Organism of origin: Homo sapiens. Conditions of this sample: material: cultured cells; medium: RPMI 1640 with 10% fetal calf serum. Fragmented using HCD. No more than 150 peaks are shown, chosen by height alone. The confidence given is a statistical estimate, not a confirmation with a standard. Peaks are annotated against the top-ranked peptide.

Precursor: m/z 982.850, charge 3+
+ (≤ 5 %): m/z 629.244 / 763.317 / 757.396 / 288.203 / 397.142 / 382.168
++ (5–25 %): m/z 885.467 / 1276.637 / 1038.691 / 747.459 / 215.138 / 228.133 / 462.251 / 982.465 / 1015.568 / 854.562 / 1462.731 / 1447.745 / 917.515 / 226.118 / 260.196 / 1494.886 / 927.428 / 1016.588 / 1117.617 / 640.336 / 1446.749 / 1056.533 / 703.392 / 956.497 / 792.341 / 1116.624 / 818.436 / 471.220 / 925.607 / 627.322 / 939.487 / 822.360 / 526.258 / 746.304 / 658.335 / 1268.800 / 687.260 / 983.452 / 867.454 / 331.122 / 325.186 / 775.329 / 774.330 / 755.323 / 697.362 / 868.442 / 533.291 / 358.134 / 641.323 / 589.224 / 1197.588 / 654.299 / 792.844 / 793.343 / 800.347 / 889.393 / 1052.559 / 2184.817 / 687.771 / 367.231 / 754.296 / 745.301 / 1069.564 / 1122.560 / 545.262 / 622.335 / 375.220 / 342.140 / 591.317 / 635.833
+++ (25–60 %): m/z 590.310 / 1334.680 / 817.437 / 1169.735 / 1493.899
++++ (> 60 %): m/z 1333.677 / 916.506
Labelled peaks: {"260.20": "y2 +LK", "375.22": "y3 +D", "462.25": "y4 +S", "533.29": "y5 +A", "590.31": "y6 +G", "703.39": "y7 +I", "817.44": "y8 +N", "916.51": "y9 +V", "1015.57": "y10 +V", "1116.62": "y11 +T", "1276.64": "y12 +C(cam)", "1333.68": "y13 +G", "1446.75": "y14 +I", "215.14": "b2 +TI", "545.26": "b5 +SEN", "658.34": "b6 +L", "885.47": "b8 +NL", "956.50": "b9 +A", "1069.56": "b10 +L", "640.34": "b6-H2O", "867.45": "b8-H2O", "868.44": "b8-NH3", "939.49": "b9-NH3", "1052.56": "b10-NH3", "228.13": "int. NL", "331.12": "int. SEN", "471.22": "int. ENLN", "591.32": "y6 isotope", "818.44": "y8 isotope", "917.52": "y9 isotope", "1334.68": "y13 isotope", "1447.75": "y14 isotope"}
Top candidate: TISENLNLALNSASAIGC(cam)TVVNIGASDLK isolated at M+1
Confidence in the match: fairly confident, 90%
Calculated mass: 2944.5176 Da
Bonds covered: 19 of 28
Source protein: Plastin-1 (PLS1, Q14651)
Position in protein: 191-219
Species: Homo sapiens
Observed mass: 2945.528 Da (M+1 peak)
Residues the ladder does not order: T1-I2, S3-N5, N7-L8, N11-A15, L28-K29